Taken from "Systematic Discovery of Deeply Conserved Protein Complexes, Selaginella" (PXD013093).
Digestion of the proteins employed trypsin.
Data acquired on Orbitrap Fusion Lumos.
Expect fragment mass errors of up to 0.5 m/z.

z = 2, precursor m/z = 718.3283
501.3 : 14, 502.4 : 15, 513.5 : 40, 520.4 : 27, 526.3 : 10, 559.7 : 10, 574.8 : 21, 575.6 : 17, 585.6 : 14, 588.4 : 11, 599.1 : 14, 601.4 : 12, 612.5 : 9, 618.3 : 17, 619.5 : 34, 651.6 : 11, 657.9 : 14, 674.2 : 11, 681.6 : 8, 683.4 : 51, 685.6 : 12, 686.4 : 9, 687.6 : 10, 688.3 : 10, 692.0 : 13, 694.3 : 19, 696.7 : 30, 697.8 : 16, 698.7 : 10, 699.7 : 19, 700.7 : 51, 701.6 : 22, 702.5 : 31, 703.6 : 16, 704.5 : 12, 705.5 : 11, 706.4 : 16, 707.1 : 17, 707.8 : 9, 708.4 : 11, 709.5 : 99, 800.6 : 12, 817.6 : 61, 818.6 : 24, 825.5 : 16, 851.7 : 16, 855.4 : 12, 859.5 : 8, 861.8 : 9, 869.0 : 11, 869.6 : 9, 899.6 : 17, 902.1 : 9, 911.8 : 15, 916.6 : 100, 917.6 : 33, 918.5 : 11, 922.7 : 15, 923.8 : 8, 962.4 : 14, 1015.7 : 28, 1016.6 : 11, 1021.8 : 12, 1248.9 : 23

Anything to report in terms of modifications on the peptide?
No, there is none to report.

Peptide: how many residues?
12 amino acid residues.

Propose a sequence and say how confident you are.
GSEFVVDNSYYR
Reliability: 99%

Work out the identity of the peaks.
916.6,y7
709.5,prec-18^2+
817.6,y6
619.5,b6
917.6,y7 M+1
702.5,y5
1015.7,y8
520.4,b5
818.6,y6 M+1
703.6,y5 M+1
502.4,b5-18
501.3,y3
601.4,b6-18
588.4,y4
1016.6,y8 M+1

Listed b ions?
b5 and b6.

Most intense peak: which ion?
The annotation at m/z 916.6 is y7, which stands for the last 7 residues (VDNSYYR), charge 1+.

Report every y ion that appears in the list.
y3, y4, y5, y6, y7 and y8.

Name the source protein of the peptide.
Peroxidase (SELMODRAFT_236348, D8T7T7), residues 243 to 254 (not unique: other genes encoding it, 1).